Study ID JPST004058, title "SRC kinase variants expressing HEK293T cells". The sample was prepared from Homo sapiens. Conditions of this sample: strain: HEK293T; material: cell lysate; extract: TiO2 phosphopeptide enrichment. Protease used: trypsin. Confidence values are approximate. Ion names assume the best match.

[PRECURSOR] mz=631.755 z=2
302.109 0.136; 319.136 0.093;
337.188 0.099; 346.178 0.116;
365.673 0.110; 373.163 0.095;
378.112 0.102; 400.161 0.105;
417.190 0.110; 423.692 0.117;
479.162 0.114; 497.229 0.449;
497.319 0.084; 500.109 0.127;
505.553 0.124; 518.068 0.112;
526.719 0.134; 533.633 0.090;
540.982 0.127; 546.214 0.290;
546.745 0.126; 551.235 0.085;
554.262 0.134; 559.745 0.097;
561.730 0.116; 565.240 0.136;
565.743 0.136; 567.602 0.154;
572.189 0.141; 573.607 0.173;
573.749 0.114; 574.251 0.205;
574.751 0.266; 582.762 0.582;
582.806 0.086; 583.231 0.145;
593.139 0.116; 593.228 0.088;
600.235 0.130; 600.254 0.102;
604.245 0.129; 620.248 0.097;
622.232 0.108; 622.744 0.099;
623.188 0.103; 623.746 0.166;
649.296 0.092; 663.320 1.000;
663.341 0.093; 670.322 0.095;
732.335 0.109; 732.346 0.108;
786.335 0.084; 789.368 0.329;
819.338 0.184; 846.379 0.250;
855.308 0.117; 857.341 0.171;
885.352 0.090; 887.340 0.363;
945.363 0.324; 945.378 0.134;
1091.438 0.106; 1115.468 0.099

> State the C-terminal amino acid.
Arginine, written R.

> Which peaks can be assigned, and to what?
b(3)-NH3 302.109
b(3) 319.136
y(4) 346.178
y(10)-H3PO4 2+ 423.692
y(11)-H3PO4 2+ 497.229
y(11) 2+ 546.214
y(12)-H3PO4 2+ 554.262
parent-H3PO4 2+ 582.762
parent-H2O 2+ 622.744
y(7) 663.320
y(8)-H3PO4 732.346
y(9)-H3PO4 789.368
b(9)-H3PO4 819.338
y(10)-H3PO4 846.379
y(9) 887.340
y(11) 1091.438

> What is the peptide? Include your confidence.
GNFGGS[Phospho]PGYGGGR 0.99

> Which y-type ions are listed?
y4, y7, y9 and y11.